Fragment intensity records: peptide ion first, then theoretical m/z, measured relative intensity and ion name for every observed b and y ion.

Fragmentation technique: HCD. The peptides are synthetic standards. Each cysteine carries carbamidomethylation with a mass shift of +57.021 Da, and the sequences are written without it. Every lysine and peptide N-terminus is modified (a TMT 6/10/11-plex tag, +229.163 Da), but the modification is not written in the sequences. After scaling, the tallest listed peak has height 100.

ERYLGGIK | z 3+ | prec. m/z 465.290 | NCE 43
<245.184, 2> y2²⁺
<258.161, 41> b2²⁺
<339.692, 6> b3²⁺
<359.213, 20> b1
<376.276, 100> y1
<396.234, 2> b4²⁺
<424.745, 4> b5²⁺
<453.256, 13> b6²⁺
<489.360, 14> y2
<509.798, 6> b7²⁺
<515.314, 6> b2
<518.329, 9> y7²⁺
<546.381, 22> y3
<603.403, 65> y4
<678.377, 3> b3
<716.487, 10> y5
<791.461, 1> b4
<848.483, 2> b5
<905.504, 9> b6
<1018.588, 4> b7

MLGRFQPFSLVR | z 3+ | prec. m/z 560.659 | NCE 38
<175.119, 100> y1
<274.187, 5> y2
<311.190, 1> y5²⁺
<344.212, 24> b4²⁺
<359.716, 11> y6²⁺
<361.211, 17> b1
<387.271, 4> y3
<417.747, 4> b5²⁺
<474.303, 32> y4
<481.776, 23> b6²⁺
<530.302, 4> b7²⁺
<531.316, 11> b3
<603.841, 20> y10²⁺
<621.372, 13> y5
<647.352, 67> b9²⁺
<660.383, 13> y11²⁺
<687.417, 2> b4
<703.894, 46> b10²⁺
<718.425, 62> y6
<753.429, 22> b11²⁺
<834.486, 3> b5
<846.483, 6> y7
<962.544, 2> b6
<993.552, 9> y8
<1293.698, 2> b9

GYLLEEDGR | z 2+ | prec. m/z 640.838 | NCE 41
<175.119, 17> y1
<232.140, 100> y2
<287.192, 18> b1
<347.167, 12> y3
<450.255, 35> b2
<476.210, 8> y4
<563.339, 40> b3
<605.253, 3> y5
<676.423, 19> b4
<718.337, 4> y6
<805.466, 14> b5
<831.421, 4> y7
<934.508, 3> b6
<994.484, 2> y8
<1049.535, 6> b7